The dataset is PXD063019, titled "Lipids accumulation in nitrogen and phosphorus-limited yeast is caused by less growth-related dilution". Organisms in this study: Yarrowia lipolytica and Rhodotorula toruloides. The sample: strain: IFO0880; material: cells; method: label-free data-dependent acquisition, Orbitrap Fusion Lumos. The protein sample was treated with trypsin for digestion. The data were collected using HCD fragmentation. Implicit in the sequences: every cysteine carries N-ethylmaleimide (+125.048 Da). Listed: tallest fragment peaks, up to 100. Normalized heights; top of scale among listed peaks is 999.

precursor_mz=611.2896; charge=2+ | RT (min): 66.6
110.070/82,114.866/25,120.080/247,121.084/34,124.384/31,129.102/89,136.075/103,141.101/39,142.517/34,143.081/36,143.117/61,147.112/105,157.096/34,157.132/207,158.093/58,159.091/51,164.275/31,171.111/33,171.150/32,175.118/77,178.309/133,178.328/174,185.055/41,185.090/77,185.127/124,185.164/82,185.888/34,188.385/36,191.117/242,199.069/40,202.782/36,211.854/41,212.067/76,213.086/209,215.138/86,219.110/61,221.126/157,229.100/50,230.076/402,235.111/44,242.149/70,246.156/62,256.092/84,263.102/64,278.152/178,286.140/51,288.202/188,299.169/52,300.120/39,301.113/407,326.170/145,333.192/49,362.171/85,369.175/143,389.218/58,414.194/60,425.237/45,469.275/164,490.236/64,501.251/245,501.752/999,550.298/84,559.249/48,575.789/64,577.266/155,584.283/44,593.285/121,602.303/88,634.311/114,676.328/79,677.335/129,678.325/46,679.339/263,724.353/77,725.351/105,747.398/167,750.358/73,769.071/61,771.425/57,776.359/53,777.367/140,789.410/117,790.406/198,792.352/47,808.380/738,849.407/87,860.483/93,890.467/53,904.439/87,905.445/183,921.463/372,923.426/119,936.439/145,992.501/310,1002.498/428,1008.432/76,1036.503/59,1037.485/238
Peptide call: DNALEEFDLR
Reliability: confident
Precursor error: -2.2 ppm | Matched intensity: 29% | Backbone bonds with an ion: 7 of 9 | Order taken from the database: D1-N2, F7-D8
Ion assignments: 120.080 Imm-F; 121.084 Imm-F isotope; 158.093 y1-17; 175.118 y1; 212.067 b2-18; 230.076 b2; 288.202 y2; 299.169 internal NAL; 301.113 b3; 414.194 b4; 550.298 y4; 679.339 y5; 808.380 y6; 904.439 y7-17; 921.463 y7; 992.501 y8
Likely interfering peptide: FDVIIVDTSGR [z=2] - 263.102 b2; 362.171 b3; 634.311 y6; 747.398 y7; 860.483 y8